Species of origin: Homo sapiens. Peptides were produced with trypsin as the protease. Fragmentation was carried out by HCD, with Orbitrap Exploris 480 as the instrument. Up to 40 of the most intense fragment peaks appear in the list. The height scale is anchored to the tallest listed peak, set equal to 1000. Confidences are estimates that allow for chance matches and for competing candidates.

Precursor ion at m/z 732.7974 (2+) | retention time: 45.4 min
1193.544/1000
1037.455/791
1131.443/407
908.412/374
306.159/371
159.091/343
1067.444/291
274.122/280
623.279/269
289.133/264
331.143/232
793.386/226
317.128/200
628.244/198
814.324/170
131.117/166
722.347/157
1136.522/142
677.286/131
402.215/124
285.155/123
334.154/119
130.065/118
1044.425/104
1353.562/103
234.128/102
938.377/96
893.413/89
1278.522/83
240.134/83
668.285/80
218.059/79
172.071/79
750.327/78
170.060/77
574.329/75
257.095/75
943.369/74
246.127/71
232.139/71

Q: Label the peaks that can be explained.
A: 628.244 y5 | 814.324 y6 | 943.369 y7 | 1044.425 y8 | 1131.443 y9 | 1278.522 y10 | 334.154 b2 | 750.327 y6-CH4SO | 1067.444 y9-CH4SO | 306.159 a2 | 159.091 immonium W

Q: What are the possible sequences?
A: {"WFSTEWSM(ox)C(cam)SK": "very strong"}

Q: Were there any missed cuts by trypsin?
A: None were missed.

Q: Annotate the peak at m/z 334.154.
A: The ion at m/z 334.154 is b2, corresponding to the first 2 residues (WF), charge 1+.

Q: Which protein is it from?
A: Thrombospondin type-1 domain-containing protein 4 (THSD4, Q6ZMP0), residues 916 to 926.